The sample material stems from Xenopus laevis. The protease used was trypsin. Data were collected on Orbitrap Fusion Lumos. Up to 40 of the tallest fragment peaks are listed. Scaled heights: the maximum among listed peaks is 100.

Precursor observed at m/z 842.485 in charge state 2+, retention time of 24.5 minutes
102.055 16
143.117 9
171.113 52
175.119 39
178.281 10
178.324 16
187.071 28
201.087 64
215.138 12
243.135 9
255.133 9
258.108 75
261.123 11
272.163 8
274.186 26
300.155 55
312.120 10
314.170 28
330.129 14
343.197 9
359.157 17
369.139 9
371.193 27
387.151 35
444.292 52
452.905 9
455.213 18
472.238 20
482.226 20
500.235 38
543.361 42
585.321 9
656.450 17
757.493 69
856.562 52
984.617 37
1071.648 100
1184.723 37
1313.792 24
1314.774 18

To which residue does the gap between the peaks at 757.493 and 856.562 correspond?
Difference 99.069, in line with valine (V) (residue mass 99.068).

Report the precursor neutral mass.
1682.955 Da, where the mass equals 2 times (m/z − 1.00728).

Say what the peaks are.
102.055 immonium E, 143.117 a2, 171.113 b2, 175.119 y1, 187.071 internal-GE, 201.087 internal-EA, 215.138 internal-TI, 243.135 internal-EL, 258.108 internal-GEA, 272.163 a3, 274.186 y2, 300.155 b3, 312.120 internal-EAE-18, 314.170 internal-AEL, 330.129 internal-EAE, 343.197 a4, 371.193 b4, 387.151 internal-GEAE, 444.292 y4, 472.238 a5, 482.226 b5-18, 500.235 b5, 543.361 y5, 656.450 y6, 757.493 y7, 856.562 y8, 984.617 y9, 1071.648 y10, 1184.723 y11

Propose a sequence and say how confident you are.
1. IGEAELSQVTIVGIVR (near certain, 99%)

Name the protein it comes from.
Replication protein A 32 kDa subunit-A (rpa2-a, Q6IP18), residues 69 to 84.

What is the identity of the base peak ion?
The ion y10 accounts for m/z 1071.648: the last 10 residues (SQVTIVGIVR), charge 1+.

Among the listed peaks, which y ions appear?
y1, y2, y4, y5, y6, y7, y8, y9, y10 and y11.

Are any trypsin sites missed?
Zero.